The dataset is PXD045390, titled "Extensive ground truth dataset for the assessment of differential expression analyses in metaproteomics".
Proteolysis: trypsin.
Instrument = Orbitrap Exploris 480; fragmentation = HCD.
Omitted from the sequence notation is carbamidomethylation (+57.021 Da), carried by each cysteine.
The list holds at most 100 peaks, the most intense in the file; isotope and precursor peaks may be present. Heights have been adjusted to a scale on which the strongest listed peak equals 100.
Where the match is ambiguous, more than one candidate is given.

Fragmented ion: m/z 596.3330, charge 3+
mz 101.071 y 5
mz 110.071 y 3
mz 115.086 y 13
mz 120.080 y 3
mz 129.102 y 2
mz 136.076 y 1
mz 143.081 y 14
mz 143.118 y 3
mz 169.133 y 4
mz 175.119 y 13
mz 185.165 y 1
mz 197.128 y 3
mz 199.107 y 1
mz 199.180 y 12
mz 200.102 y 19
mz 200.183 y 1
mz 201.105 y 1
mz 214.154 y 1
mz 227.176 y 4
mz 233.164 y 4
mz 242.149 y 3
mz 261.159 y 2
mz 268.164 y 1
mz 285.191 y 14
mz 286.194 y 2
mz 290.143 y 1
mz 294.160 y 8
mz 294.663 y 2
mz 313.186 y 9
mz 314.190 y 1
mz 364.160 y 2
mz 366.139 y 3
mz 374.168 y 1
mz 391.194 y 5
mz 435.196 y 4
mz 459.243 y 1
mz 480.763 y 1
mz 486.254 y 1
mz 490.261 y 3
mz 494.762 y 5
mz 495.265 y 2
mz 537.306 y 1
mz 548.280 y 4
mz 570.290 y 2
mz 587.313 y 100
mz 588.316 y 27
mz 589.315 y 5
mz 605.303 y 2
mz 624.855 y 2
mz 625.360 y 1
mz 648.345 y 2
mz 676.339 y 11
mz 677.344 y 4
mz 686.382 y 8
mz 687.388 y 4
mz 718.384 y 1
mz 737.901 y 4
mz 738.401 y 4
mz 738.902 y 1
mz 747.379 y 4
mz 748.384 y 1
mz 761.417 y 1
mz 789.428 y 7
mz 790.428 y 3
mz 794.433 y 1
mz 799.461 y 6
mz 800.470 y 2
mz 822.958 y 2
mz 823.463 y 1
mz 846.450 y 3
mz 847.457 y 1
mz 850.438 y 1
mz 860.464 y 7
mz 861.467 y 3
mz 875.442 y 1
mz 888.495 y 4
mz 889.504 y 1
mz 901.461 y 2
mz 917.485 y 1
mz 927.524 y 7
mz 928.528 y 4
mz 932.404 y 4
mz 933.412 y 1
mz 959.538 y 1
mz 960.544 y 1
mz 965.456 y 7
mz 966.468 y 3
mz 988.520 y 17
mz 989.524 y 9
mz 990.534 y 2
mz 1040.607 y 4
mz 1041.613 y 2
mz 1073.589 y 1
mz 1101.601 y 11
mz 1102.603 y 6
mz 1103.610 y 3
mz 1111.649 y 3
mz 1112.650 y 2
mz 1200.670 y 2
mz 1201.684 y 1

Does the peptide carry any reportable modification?
None to report.

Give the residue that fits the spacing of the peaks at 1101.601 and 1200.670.
Between the peaks lies a gap of 99.069, matching valine (V), for which the residue mass is 99.068.

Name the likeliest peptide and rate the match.
AAGLPEHAIQLVPVTDR [high]

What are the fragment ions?
587.313 -> y5, 588.316 -> y5 isotope, 200.102 -> b3, 988.520 -> b10, 285.191 -> a4, 143.081 -> b2, 115.086 -> a2, 175.119 -> y1, 676.339 -> b7, 1101.601 -> b11, 989.524 -> b10 isotope, 313.186 -> b4, 294.160 -> y5++, 686.382 -> y6, 860.464 -> b9, 927.524 -> y8, 799.461 -> y7, 1102.603 -> b11 isotope, 494.762 -> b10++, 101.071 -> imm(Q), 391.194 -> y3, 589.315 -> y5 2nd isotope, 737.901 -> y13++, 738.401 -> y13++ isotope, 548.280 -> int. PEHAI, 435.196 -> int. PEHA, 1040.607 -> y9, 169.133 -> int. VP-CO, 687.388 -> y6 isotope, 677.344 -> b7 isotope, 747.379 -> b8, 928.528 -> y8 isotope, 110.071 -> imm(H), 197.128 -> int. VP, 490.261 -> y4, 861.467 -> b9 isotope, 1103.610 -> b11 2nd isotope, 242.149 -> int. IQ, 1111.649 -> y10, 495.265 -> b10++ isotope, 800.470 -> y7 isotope, 286.194 -> a4 isotope, 294.663 -> y5++ isotope, 1041.613 -> y9 isotope, 364.160 -> int. PEH, 570.290 -> y5-NH3, 1200.670 -> b12, 990.534 -> b10 2nd isotope, 624.855 -> y11++, 822.958 -> y15++, 1112.650 -> y10 isotope, 648.345 -> a7, 625.360 -> y11++ isotope, 201.105 -> b3 isotope, 1201.684 -> b12 isotope, 314.190 -> b4 isotope, 823.463 -> y15++ isotope, 748.384 -> b8 isotope, 268.164 -> int. GLP, 290.143 -> y2, 374.168 -> y3-NH3, 738.902 -> y13++ 2nd isotope, 486.254 -> b10-NH3++, 214.154 -> int. IQ-CO

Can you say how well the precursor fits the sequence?
m/z calculated: 596.3319. Resulting error: +1.9 ppm.

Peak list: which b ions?
b2, b3, b4, b7, b8, b9, b10, b11 and b12.

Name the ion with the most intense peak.
Assignment for m/z 587.313: y5, i.e. the last 5 residues (PVTDR), charge 1+.

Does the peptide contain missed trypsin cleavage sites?
Missed cleavages: none.